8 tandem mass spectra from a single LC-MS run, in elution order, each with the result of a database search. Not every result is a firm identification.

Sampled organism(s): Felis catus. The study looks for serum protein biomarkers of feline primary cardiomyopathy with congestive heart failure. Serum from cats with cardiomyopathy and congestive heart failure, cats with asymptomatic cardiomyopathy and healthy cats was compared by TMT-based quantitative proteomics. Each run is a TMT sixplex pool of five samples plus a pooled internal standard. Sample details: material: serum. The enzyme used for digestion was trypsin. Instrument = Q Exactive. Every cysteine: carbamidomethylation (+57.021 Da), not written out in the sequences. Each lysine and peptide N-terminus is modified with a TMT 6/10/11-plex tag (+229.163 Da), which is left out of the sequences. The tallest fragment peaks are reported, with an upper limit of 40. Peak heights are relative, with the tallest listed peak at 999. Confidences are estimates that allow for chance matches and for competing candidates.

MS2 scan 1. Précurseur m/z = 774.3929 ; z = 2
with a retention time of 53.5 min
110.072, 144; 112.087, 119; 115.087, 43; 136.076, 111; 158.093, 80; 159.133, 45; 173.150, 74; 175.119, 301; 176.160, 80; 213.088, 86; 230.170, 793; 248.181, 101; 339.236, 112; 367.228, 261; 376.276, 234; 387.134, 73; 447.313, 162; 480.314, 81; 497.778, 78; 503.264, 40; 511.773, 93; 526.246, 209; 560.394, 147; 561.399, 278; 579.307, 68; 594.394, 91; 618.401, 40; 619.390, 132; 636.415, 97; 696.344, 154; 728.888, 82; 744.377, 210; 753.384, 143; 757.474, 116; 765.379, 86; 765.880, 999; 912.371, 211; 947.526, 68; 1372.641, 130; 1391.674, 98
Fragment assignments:
- y1 +R, 175.119
- y4 +YMG, 526.246
- y7 +PCE, 912.371
- b1 +H, 367.228
- b2 +L, 480.314
- b3 +R, 636.415
- b6^2 +PCE, 511.773
- y1-NH3, 158.093
- b3-H2O, 618.401
- b3-NH3, 619.390
- b6-NH3^2, 503.264
- a1, 339.236
- precursor-NH3^2, 765.880
- internal PCE, 387.134
- Imm-H, 110.072
- Imm-R-NH3, 112.087
- Imm-Y, 136.076
- intact tag, 230.170
Best candidate: HLRPCEYMGR (prob. 99%)
Mods: only the fixed ones
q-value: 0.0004
Protein: Cystatin kininogen-type domain-containing protein (KNG1, A0ABI7ZF99)
Taxon: Felis catus

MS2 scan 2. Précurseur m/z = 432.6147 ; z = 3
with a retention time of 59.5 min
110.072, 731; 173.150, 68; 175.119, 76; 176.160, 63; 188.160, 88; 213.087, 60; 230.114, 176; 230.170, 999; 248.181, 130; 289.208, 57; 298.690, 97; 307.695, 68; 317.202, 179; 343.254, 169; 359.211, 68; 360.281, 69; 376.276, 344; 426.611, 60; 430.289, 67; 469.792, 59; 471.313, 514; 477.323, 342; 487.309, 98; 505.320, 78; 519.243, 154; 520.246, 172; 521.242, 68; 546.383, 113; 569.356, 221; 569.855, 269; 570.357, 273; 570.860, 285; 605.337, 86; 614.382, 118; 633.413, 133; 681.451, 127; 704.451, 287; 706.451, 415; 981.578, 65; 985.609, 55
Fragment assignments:
- y1 +K, 376.276
- y2 +T, 477.323
- y3 +H, 614.382
- y3^2, 307.695
- b1 +L, 343.254
- b2 +Q, 471.313
- b4 +PL, 681.451
- y3-H2O^2, 298.690
- Imm-H, 110.072
- intact tag, 230.170
Best candidate: LQPLHTK with an M+1 precursor (prob. 98%)
Mods: only the fixed ones
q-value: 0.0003
Protein: Insulin-like growth factor-binding protein 3 (IGFBP3, A0ABI7X3Y3)
Taxon: Felis catus

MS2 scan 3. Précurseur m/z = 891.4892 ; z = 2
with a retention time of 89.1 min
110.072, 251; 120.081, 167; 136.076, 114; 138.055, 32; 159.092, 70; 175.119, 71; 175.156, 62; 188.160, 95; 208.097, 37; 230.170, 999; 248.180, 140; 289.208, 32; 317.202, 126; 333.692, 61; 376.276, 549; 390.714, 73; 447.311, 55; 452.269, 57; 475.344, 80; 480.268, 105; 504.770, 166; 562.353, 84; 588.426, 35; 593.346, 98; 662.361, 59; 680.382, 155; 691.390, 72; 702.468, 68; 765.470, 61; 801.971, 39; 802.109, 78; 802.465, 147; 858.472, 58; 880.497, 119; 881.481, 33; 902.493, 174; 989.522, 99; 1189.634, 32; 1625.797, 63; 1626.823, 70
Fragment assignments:
- y1 +K, 376.276
- y2 +W, 562.353
- y3 +E, 691.390
- y5 +PN, 902.493
- y6 +S, 989.522
- y8 +SL, 1189.634
- b1 +S, 317.202
- b2 +Y, 480.268
- b3 +L, 593.346
- b4 +S, 680.382
- b6 +LS, 880.497
- b4-H2O, 662.361
- a1, 289.208
- a2, 452.269
- Imm-Y, 136.076
- Imm-W, 159.092
- intact tag, 230.170
Best candidate: SYLSLSPNEWK (prob. 90%)
Mods: only the fixed ones
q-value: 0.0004

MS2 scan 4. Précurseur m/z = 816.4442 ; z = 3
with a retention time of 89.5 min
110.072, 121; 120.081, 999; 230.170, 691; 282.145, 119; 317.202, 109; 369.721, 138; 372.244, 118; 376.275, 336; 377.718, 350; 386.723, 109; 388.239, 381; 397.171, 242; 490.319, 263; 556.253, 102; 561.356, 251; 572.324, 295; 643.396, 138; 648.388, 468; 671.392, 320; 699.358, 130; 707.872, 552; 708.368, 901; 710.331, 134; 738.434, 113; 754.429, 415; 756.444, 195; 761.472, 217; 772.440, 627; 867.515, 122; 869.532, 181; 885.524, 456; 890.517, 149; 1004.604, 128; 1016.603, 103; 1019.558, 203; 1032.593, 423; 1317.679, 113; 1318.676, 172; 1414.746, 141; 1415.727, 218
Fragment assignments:
- y1 +K, 376.275
- y2 +N, 490.319
- y3 +A, 561.356
- y4 +S, 648.388
- y5 +L, 761.472
- y6 +E, 890.517
- y7 +E, 1019.558
- y10 +PSN, 1317.679
- y11 +P, 1414.746
- y11^2, 707.872
- b1 +S, 317.202
- b2 +A, 388.239
- b4 +PS, 572.324
- b5 +V, 671.392
- b6 +T, 772.440
- b7 +L, 885.524
- b8 +F, 1032.593
- y11-NH3^2, 699.358
- b6-H2O, 754.429
- b7-H2O, 867.515
- a5, 643.396
- a8, 1004.604
- internal PPS, 282.145
- Imm-F, 120.081
- intact tag, 230.170
- y11^2 M+1, 708.368
- y10 M+1, 1318.676
Best candidate: SAPSVTLFPPSNEELSANK with an M+1 precursor (prob. 45%); or SAPSVTLFPPSN(deam)EELSANK (prob. 40%)
The extra dalton could be deamidation or an isotope peak.

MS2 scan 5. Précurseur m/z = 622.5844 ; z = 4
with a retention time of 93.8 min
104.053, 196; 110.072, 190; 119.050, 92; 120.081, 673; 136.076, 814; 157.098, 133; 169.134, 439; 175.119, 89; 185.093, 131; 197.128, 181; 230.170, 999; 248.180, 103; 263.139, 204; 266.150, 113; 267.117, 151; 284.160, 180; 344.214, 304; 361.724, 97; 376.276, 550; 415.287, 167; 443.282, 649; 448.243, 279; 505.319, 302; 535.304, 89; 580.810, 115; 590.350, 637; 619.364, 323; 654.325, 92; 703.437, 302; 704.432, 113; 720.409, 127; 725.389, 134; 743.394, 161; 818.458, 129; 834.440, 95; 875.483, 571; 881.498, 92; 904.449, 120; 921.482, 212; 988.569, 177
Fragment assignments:
- y1 +K, 376.276
- y2 +E, 505.319
- y3 +N, 619.364
- y4 +T, 720.409
- y6 +SN, 921.482
- b1 +N, 344.214
- b2 +V, 443.282
- b3 +F, 590.350
- b4 +I, 703.437
- b5 +N(deam), 818.458
- b6 +G, 875.483
- b7 +I, 988.569
- y6-NH3, 904.449
- a2, 415.287
- internal SP-CO, 157.098
- internal PV-CO, 169.134
- internal SP, 185.093
- internal PV, 197.128
- internal SPV-H2O, 266.150
- internal SPV, 284.160
- Imm-M, 104.053
- Imm-F, 120.081
- Imm-Y, 136.076
- intact tag, 230.170
Best candidate: NVFIN(deam)GIMYSPVSNTNEK with an M+1 precursor (prob. 90%)
Mods: deamidation on N5
Protein: Alpha-2-macroglobulin (A2M, A0ABI7YCN6)
Taxon: Felis catus

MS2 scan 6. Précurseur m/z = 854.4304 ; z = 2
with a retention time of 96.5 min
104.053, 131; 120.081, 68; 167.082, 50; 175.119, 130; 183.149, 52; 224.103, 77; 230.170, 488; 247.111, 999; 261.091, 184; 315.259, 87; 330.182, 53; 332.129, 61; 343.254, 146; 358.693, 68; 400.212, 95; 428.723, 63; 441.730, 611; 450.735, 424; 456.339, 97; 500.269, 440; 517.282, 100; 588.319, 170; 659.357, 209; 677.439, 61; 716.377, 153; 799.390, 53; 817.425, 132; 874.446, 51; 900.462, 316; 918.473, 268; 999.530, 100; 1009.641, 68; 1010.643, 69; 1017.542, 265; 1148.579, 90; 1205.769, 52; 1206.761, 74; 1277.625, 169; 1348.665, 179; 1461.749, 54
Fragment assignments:
- y2 +PM, 247.111
- b3 +GTE, 517.282
- b4 +A, 588.319
- b5 +A, 659.357
- b6 +G, 716.377
- b7 +T, 817.425
- b8 +T, 918.473
- b9 +V, 1017.542
- b10 +M, 1148.579
- b11 +E, 1277.625
- b12 +A, 1348.665
- b13 +I, 1461.749
- b8-H2O, 900.462
- b9-H2O, 999.530
- internal ME, 261.091
- internal MEA, 332.129
- Imm-M, 104.053
- intact tag, 230.170
Best candidate: GTEAAGTTVMEAIPM (prob. 99%)
Mods: only the fixed ones
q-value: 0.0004
Protein: Serpin domain-containing protein (SERPINA4, A0ABI7Y024)
Taxon: Felis catus

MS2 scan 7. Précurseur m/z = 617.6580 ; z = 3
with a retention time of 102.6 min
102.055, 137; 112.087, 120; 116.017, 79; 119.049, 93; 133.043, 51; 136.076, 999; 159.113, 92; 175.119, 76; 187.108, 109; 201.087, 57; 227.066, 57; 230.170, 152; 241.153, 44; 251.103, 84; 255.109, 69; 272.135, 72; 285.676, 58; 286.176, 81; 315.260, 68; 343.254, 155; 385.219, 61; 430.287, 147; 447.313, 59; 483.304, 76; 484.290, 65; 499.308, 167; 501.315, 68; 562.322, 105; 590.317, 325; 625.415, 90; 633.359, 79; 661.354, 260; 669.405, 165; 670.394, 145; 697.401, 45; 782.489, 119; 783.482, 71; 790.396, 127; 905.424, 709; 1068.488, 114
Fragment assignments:
- y1 +R, 175.119
- y2 +N(-nh3), 272.135
- y3 +L, 385.219
- y4 +V, 484.290
- y6 +SV, 670.394
- b1 +L, 343.254
- b2 +S, 430.287
- b3 +C, 590.317
- b4 +A, 661.354
- b5 +E, 790.396
- b6 +D, 905.424
- b7 +Y, 1068.488
- y2-NH3, 255.109
- a1, 315.260
- a3, 562.322
- a4, 633.359
- internal SV-CO, 159.113
- internal SV, 187.108
- internal AE, 201.087
- internal SVV, 286.176
- Imm-E, 102.055
- Imm-R-NH3, 112.087
- Imm-C(cam), 133.043
- Imm-Y, 136.076
- intact tag, 230.170
Best candidate: LSCAEDYLSVVLN(-nh3)R (prob. 75%)

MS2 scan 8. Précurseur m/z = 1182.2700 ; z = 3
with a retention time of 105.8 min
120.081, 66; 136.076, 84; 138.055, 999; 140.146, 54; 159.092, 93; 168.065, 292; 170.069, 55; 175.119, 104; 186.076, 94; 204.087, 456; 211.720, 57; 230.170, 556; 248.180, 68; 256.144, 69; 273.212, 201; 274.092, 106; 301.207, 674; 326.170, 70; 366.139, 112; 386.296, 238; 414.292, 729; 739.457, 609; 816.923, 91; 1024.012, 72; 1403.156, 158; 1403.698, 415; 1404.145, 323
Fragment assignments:
- y1 +R, 175.119
- y11^2, 816.923
- y15^2, 1024.012
- y21^2, 1403.156
- b1 +A, 301.207
- b2 +I, 414.292
- b5 +PLD, 739.457
- a1, 273.212
- a2, 386.296
- internal PLD, 326.170
- Imm-W, 159.092
- intact tag, 230.170
Best candidate: AIPLDPWSQMEGIEDWEKESELQQAR with an M+1 precursor (prob. 60%)